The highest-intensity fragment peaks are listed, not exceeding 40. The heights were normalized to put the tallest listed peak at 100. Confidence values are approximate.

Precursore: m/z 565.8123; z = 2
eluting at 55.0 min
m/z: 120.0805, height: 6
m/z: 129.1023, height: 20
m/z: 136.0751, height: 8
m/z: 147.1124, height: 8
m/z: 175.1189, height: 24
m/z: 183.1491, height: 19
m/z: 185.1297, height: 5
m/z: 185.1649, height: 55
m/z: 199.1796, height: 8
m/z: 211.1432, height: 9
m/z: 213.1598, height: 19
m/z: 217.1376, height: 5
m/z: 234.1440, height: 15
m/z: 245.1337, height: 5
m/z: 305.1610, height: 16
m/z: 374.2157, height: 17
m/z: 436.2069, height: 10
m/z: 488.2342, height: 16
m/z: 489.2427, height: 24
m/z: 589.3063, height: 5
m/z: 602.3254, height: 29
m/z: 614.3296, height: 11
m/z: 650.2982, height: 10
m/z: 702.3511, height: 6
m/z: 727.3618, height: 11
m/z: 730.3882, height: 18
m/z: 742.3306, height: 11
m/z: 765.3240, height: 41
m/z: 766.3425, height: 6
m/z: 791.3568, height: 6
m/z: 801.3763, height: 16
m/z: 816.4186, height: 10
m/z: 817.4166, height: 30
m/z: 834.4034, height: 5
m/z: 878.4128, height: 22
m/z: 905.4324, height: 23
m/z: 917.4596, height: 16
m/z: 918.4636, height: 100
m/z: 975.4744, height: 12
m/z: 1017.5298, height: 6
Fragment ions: 175.12 y1+ +R | 374.22 y3+ +AQ | 489.24 y4+ +D | 602.33 y5+ +I | 730.39 y6+ +Q | 817.42 y7+ +S | 918.46 y8+ +T | 1017.53 y9+ +V | 213.16 b2+ +LV | 185.16 a2+
Putative peptide: LVTSQIDAQR 99%
Modifications: none
Elemental formula: C47H83N15O17
Intensity explained: 47%
Bond coverage: 8 of 9
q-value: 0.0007
Protein match: THO complex subunit 4 (ALYREF, Q86V81)
Location: 180-189

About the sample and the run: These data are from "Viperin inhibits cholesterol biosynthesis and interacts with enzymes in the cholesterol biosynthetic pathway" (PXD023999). The specimen is from Homo sapiens. Recorded for this sample: strain: HEK293T; material: cells; genotype: 3x-FLAG-viperin overexpression; treatment: anti-FLAG pull-down; extract: anti-FLAG immunoprecipitation. The digest was prepared with trypsin. Instrument and fragmentation method: Orbitrap Fusion, HCD.